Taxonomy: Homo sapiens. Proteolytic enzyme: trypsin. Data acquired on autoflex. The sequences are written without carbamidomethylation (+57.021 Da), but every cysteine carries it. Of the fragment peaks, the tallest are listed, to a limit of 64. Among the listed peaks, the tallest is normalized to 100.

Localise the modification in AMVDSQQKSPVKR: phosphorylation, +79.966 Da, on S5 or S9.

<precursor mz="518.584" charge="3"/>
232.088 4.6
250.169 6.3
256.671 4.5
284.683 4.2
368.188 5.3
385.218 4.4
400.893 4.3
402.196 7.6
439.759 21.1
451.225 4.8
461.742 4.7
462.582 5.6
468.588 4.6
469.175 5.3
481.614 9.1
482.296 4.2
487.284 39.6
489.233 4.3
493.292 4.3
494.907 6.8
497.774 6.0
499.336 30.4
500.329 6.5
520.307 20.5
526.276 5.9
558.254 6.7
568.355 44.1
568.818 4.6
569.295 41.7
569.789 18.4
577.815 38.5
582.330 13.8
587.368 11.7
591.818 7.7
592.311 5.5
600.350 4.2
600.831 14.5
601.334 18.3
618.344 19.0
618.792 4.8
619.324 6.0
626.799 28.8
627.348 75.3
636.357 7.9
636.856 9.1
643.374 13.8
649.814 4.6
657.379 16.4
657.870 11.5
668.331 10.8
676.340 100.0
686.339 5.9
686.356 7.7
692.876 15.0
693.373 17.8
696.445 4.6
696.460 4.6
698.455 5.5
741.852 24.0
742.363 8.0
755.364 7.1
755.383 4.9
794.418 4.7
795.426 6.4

S9 fits y7++ at 461.742 and y6 at 794.418; the alternative, S5, fails to. The modification is placed on S9, which gives AMVDSQQKS[Phospho]PVKR.

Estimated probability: 0.99
Peaks accounted for:
499.336,y4
250.169,y4++
794.418,y6
461.742,y7++
569.295,y9++
626.799,y10++
676.340,y11++
451.225,y11+++
741.852,y12++
494.907,y12+++
482.296,y4-NH3
568.355,y5-H3PO4
284.683,y5-H3PO4++
696.445,y6-H3PO4
520.307,y9-H3PO4++
577.815,y10-H3PO4++
627.348,y11-H3PO4++
385.218,internal-QQK